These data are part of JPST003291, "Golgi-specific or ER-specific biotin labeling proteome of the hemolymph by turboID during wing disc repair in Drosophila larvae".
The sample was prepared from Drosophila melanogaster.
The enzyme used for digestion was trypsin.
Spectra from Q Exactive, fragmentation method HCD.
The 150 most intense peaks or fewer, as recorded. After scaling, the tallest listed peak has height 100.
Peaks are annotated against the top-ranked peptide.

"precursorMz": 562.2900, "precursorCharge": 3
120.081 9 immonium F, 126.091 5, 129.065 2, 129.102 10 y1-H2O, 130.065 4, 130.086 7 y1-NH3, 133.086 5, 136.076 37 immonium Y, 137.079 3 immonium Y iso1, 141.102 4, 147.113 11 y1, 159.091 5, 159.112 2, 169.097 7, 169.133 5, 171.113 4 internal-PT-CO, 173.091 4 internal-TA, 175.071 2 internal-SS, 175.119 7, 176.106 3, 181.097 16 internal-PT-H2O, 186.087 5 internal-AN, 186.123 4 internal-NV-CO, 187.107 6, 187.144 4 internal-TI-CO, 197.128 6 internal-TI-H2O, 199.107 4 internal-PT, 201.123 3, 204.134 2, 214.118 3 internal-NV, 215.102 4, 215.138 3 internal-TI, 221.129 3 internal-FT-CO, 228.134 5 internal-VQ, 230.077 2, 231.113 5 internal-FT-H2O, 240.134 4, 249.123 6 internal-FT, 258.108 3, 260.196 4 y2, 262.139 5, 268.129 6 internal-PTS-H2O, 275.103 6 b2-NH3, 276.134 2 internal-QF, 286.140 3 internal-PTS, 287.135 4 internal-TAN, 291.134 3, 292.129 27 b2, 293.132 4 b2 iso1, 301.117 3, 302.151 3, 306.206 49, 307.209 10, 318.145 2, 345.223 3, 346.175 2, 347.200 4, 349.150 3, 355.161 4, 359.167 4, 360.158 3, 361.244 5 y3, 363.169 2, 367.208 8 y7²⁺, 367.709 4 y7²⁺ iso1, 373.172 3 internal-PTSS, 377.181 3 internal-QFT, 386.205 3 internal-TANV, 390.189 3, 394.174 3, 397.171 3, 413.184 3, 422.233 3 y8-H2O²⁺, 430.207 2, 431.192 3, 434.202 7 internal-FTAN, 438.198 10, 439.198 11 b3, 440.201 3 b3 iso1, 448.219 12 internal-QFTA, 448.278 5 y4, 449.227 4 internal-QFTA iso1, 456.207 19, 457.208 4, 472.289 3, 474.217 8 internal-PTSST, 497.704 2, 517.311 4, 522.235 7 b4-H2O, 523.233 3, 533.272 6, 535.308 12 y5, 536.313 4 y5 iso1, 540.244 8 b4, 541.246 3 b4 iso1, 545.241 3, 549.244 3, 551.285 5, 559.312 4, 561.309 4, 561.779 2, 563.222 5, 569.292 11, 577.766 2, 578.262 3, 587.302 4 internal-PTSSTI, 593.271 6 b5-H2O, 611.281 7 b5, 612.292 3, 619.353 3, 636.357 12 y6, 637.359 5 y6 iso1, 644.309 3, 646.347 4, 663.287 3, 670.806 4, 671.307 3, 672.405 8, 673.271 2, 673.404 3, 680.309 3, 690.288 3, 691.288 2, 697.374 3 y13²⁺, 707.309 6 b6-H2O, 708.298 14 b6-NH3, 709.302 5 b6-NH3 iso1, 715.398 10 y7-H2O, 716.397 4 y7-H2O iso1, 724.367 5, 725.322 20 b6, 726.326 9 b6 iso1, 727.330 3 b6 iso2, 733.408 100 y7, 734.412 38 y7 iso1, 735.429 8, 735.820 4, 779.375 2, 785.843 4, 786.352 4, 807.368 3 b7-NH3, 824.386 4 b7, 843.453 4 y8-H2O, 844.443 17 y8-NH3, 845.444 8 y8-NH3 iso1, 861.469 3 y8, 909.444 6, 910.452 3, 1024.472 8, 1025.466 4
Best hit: YQFTANVQPTSSTIK 99%
Mods: none | Chemical formula: C75H117N19O25 | Calculated monoisotopic mass: 1683.8468 Da | Error: +0.8 ppm | Cleavages seen: 13 of 14 | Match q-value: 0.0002 | Species: Drosophila melanogaster | Precursor neutral mass: 1683.848 Da